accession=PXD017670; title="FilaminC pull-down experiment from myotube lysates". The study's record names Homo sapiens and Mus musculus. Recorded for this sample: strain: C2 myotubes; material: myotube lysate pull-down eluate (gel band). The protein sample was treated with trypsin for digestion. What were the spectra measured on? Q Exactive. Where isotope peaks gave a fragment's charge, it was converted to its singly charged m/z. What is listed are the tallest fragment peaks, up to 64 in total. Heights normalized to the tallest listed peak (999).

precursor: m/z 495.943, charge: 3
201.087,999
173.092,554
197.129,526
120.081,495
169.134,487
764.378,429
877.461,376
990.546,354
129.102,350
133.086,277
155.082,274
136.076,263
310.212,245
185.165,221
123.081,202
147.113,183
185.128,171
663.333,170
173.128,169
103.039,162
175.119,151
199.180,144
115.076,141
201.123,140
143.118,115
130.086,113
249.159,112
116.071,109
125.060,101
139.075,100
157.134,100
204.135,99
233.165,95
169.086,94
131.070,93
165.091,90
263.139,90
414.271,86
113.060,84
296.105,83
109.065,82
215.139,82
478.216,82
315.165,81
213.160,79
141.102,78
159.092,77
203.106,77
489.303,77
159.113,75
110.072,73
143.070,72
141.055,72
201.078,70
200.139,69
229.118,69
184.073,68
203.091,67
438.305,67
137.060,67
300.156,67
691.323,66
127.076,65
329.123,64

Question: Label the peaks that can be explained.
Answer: 147.11 y1 | 204.14 y2 | 663.33 y6 | 764.38 y7 | 877.46 y8 | 990.55 y9 | 201.09 b2 | 300.16 b3 | 129.10 y1-18 | 130.09 y1-17 | 315.17 y3-18 | 173.09 a2 | 310.21 internal-PVL

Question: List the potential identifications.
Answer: AEVPVLLTSDKEGK
Confidence: 99%

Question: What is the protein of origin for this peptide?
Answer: Microtubule-associated protein (Map4, A0A0G2JFH2, Mus musculus), residues 413 to 426.

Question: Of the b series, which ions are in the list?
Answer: b2 and b3.